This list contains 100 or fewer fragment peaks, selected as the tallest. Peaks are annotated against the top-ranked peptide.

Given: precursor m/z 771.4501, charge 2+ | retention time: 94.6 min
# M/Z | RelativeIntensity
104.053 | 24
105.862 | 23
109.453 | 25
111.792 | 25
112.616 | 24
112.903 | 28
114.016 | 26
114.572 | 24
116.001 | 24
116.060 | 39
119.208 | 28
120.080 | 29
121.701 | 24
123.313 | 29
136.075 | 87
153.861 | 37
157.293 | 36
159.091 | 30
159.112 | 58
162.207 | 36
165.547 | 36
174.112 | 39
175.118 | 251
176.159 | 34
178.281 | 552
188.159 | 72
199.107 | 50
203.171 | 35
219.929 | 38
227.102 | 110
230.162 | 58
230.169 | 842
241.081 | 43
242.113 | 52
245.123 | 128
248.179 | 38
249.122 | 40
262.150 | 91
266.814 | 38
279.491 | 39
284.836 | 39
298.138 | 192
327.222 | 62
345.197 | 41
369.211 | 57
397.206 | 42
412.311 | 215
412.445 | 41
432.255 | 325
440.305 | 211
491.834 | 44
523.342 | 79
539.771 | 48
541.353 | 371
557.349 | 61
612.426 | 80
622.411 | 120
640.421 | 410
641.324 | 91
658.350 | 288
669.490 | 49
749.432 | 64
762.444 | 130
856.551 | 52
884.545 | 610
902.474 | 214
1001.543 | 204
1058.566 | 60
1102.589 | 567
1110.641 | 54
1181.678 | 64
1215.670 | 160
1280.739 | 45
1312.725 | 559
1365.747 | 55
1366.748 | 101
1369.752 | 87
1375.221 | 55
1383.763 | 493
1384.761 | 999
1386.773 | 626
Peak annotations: y1 +R at 175.118; y2 +S at 262.150; y4 +AV at 432.255; y6 +PE at 658.350; y8 +MI at 902.474; y9 +V at 1001.543; y10 +T at 1102.589; y11 +I at 1215.670; b1 +[+229.1629]-P at 327.222; b2 +I at 440.305; b3 +T at 541.353; b4 +V at 640.421; b6 +MI at 884.545; b8 +PE at 1110.641; b9 +A at 1181.678; b10 +V at 1280.739; y2-NH3 at 245.123; y6-NH3 at 641.324; b3-H2O at 523.342; b4-H2O at 622.411; a2 at 412.311; a4 at 612.426; a6 at 856.551; prec-H2O++ at 762.444; internal PE-CO at 199.107; internal PE at 227.102; internal PEA at 298.138; internal PEAV at 397.206; M immonium at 104.053; cleaved tag at 230.169
Possible peptides:
#1 [+229.1629]-PITVMIPEAVSR 99%
Monoisotopic mass: 1540.8850 Da; Precursor error: +0.4 ppm; Matched intensity: 54%; Backbone bonds with an ion: 9 of 11; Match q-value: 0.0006; Source protein: Clusterin (CLU, P25473); Specificity: one end was not made by the enzyme; Residues the ladder does not order: M5-I6, P7-E8

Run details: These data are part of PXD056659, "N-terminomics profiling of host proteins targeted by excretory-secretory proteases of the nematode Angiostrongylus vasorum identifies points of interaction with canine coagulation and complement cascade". The study's record names Canis lupus familiaris and Angiostrongylus vasorum. Experimental condition: material: serum; health: healthy; tmt channels: Angiostrongylus vasorum ESP-treated and PBS control, 5 dogs each; extract: post-polymer N-terminal peptides (TAILS). The peptides result from digestion with trypsin. Fragment spectra were generated by HCD and measured on Orbitrap Fusion Lumos.